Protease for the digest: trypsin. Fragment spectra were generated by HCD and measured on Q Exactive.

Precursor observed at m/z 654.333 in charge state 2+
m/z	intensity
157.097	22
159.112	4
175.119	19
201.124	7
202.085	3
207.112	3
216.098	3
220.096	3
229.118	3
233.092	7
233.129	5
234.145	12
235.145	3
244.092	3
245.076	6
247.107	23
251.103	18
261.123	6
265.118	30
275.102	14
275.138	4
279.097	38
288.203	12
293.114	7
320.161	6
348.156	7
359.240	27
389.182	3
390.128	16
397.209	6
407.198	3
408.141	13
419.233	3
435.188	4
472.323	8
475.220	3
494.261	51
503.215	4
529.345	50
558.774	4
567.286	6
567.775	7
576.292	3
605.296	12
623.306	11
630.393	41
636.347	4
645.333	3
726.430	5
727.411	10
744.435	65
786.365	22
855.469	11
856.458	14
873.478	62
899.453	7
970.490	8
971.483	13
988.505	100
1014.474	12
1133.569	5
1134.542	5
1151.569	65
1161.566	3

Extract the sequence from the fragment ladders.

A neutral mass of 1306.651 Da follows from the precursor at m/z 654.333 with charge 2+.

y ions read from the C-terminal end; the starting point is water plus a proton (19.018):
y1 175.119: +156.101 = R
y2 288.203: +113.084 = L/I
y3 359.240: +71.037 = A
y4 472.323: +113.083 = L/I
y5 529.345: +57.022 = G
y6 630.393: +101.048 = T
y7 744.435: +114.042 = N
y8 873.478: +129.043 = E
y9 988.505: +115.027 = D
y10 1151.569: +163.064 = Y
Subtracting the last y ion from MH+: 156.09 = tentatively R, or G + V, order unknown

Starting from a proton (1.007), the b series reads from the N-terminus:
b ion 157.097: +156.090 = tentatively R, or G + V, order unknown
b ion 320.161: +163.064 = Y
b ion 435.188: +115.027 = D

Together the steps give [gap 156.090]YDENTGLALR, with each open stretch written as its mass. I and L are not distinguished.

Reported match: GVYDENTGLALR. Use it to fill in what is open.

GV accounts for the 156.090 gap (calc. 156.090).
Its calculated mass is 1306.652 Da, and the precursor gives 1306.651.

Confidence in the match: 0.99
Labelled peaks:
988.505: y9
744.435: y7
1151.569: y10
873.478: y8
529.345: y5
630.393: y6
279.097: int(YD)
359.240: y3
157.097: b2
175.119: y1
251.103: int(YD-CO)
390.128: int(YDE-H2O)
856.458: y8-NH3
971.483: y9-NH3
408.141: int(YDE)
288.203: y2
855.469: y8-H2O
727.411: y7-NH3
472.323: y4
970.490: y9-H2O
567.775: y10-NH3++
320.161: b3
567.286: y10-H2O++
245.076: int(DE)
726.430: y7-H2O
1134.542: y10-NH3
435.188: b4
645.333: prec-H2O++
576.292: y10++
244.092: int(EN)
216.098: int(NT)